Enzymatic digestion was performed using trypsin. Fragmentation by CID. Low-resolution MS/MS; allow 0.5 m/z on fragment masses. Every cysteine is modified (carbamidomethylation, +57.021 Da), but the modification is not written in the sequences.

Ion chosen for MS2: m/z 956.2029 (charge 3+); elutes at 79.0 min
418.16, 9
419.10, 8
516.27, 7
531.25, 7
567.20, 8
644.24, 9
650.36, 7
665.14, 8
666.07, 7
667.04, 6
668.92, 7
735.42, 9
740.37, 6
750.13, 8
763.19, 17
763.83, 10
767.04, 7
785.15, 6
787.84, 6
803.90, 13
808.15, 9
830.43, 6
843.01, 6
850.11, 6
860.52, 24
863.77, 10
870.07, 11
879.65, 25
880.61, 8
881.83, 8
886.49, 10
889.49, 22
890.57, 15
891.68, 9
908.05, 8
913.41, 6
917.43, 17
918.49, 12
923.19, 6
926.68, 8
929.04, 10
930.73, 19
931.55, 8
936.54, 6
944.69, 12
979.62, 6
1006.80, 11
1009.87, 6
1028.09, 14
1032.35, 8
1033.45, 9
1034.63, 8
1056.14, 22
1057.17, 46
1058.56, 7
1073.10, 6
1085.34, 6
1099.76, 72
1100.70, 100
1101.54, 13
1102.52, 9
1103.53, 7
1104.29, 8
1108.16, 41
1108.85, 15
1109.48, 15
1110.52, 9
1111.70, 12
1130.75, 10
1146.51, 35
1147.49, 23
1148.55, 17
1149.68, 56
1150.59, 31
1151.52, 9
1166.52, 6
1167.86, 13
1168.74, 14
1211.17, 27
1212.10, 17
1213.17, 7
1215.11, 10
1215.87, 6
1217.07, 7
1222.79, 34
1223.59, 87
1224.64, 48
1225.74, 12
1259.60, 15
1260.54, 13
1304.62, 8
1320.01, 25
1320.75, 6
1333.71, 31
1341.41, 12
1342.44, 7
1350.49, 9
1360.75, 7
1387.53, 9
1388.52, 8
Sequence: KVPILVAQEGDSLQQLNDSSVIISALK at M+1, probability 90%
Ions assigned:
  1108.16 y21^2
  1146.51 y11
  1320.01 y25^2
  860.52 b16^2
  1147.49 y11 M+1
  917.43 y9 or b17^2
  1259.60 y12
  803.90 b15^2
  1260.54 y12 M+1
  1111.70 b21^2
  944.69 y18^2
  644.24 y6
  1350.49 b13
  1387.53 y13
  418.16 y4
  1032.35 y10
  1388.52 y13 M+1
  650.36 b6
  531.25 y5
  1073.10 y20^2
  830.43 y8